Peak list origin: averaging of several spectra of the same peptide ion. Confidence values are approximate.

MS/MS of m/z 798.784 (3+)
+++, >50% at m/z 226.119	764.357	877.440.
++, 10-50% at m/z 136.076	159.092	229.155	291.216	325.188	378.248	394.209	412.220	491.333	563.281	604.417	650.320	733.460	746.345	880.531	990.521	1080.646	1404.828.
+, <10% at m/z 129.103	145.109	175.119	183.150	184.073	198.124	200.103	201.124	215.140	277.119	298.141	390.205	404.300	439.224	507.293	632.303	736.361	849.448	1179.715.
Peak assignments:
- y1+ +K(itraq4), 291.216
- y2+ +S, 378.248
- y3+ +L, 491.333
- y4+ +L, 604.417
- y5+ +E, 733.460
- y6+ +F, 880.531
- y8+ +SI, 1080.646
- y9+ +V, 1179.715
- y11+ +PQ, 1404.828
- b4+, 563.281
- b5+ +S, 650.320
- b6+ +N, 764.357
- b7+ +I, 877.440
- b8+ +I, 990.521
- b5-H2O+, 632.303
- b6-H2O+, 746.345
- a6+, 736.361
- a7+, 849.448
- PQ-CO internal, 198.124
- SI internal, 201.124
- PQ internal, 226.119
- FE internal, 277.119
- PQV internal, 325.188
- IFE internal, 390.205
- PQVS internal, 412.220
- tag ion, 145.109
Likeliest peptide: (itraq4)-STTESNIIPQVSIFELLSK(itraq4), 0.99
Mods: an iTRAQ 4-plex tag on the N-terminus and an iTRAQ 4-plex tag on K19
Order not shown by the fragments: S1-E4, P9-Q10, S12-I13

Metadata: Organism: Plasmodium falciparum. Frag. method: HCD.